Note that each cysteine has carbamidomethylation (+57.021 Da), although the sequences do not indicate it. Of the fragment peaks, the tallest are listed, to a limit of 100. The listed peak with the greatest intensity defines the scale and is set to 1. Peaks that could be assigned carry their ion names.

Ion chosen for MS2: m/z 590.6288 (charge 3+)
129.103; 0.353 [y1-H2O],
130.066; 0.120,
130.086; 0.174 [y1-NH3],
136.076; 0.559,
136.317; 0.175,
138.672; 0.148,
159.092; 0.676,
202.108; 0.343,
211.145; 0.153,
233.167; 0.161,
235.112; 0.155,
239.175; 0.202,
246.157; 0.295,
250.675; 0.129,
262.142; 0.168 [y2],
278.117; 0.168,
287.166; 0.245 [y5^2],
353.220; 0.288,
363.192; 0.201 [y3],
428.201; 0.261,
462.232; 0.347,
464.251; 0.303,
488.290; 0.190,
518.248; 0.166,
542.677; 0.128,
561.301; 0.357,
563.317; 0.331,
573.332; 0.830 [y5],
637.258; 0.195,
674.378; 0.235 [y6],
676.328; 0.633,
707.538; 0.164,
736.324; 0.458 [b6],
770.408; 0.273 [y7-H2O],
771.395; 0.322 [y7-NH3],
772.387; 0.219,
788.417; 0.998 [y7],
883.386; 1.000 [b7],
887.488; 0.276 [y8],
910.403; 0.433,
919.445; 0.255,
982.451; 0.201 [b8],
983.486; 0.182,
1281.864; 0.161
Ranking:
  TKEVM[Dioxidation]DFVNTPLTDK (confidence 85%)
  none of these (confidence 15%)
PTMs: dioxidation on M5; Molecular formula: C76H124N18O28S; Theoretical neutral mass: 1768.8553 Da; Error: +5.2 ppm; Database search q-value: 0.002; Taxon: Saccharomyces cerevisiae; Measured neutral mass: 1768.865 Da; Order not shown by the fragments: T1-D6, P11-L12, D14-K15

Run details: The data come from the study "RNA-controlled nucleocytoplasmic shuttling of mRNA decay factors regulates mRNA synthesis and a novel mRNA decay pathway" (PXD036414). Sample source (organism): Saccharomyces cerevisiae. The study asks how nucleocytoplasmic shuttling of the yeast mRNA decay factor Xrn1, imported by the karyopherin Kap120 through two nuclear localization sequences, controls mRNA synthesis and decay. Proteomics runs profile the interactome of FLAG-tagged Xrn1 purified from yeast. Experimental condition: treatment: anti-FLAG pull-down (bait Xrn1-FLAG); extract: SDS-PAGE in-gel tryptic digest. Protease used: trypsin. The mass spectrometer used was Q Exactive, with HCD as the fragmentation method.